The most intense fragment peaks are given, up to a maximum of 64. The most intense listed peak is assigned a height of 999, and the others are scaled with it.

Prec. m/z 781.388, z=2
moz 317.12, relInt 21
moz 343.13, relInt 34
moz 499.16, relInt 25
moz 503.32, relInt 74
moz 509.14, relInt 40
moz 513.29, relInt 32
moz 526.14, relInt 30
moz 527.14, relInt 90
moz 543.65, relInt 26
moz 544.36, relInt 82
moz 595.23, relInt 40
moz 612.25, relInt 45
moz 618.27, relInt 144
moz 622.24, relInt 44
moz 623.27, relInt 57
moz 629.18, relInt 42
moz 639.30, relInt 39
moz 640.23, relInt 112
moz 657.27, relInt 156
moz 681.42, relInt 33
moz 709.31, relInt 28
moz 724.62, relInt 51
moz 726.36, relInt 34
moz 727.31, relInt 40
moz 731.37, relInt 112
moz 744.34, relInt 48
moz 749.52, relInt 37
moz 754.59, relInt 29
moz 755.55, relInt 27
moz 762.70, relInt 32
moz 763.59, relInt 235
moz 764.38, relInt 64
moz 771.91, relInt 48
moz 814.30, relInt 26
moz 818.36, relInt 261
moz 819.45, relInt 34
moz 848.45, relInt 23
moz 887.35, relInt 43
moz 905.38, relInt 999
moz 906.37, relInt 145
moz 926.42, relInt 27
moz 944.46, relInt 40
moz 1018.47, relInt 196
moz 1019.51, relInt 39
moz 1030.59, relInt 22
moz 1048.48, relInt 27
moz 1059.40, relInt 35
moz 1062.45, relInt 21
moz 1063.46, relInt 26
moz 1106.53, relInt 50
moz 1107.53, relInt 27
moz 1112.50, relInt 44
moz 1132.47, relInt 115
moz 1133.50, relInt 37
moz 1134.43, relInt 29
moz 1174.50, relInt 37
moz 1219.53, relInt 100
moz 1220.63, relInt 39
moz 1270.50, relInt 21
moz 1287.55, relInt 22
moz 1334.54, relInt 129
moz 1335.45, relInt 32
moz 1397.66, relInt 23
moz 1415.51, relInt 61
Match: INDSNISSLDDLQK
P(correct): 99%
Modified residues: none
Calculated monoisotopic mass: 1560.7631 Da
Share of listed intensity explained: 75%
Bond coverage: 12 of 13
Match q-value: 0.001
Fragment assignments:
y8 905.38
y7 818.36
y9 1018.47
b6 657.27
y8 iso1 906.37
y5 618.27
y12 1334.54
y10 1132.47
b6-NH3 640.23
y6 731.37
y11 1219.53
b5-NH3 527.14
b5 544.36
y4 503.32
b13 1415.51
b7 744.34
y8-H2O 887.35
a6 629.18
b7-NH3 727.31
b9 944.46
y11 iso1 1220.63
y9 iso1 1019.51
b6-H2O 639.30
b11 1174.50
y10 iso1 1133.50
b10 1059.40
b3 343.13
b7-H2O 726.36
y7 iso1 819.45
y12 iso1 1335.45
b5-H2O 526.14
b9-H2O 926.42
b8-NH3 814.30
b13-H2O 1397.66
b12 1287.55
b12-NH3 1270.50

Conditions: Digestion was done with trypsin. Fragmentation: CID; instrument: LTQ Orbitrap Velos. Fragment m/z values are accurate only to about 0.5.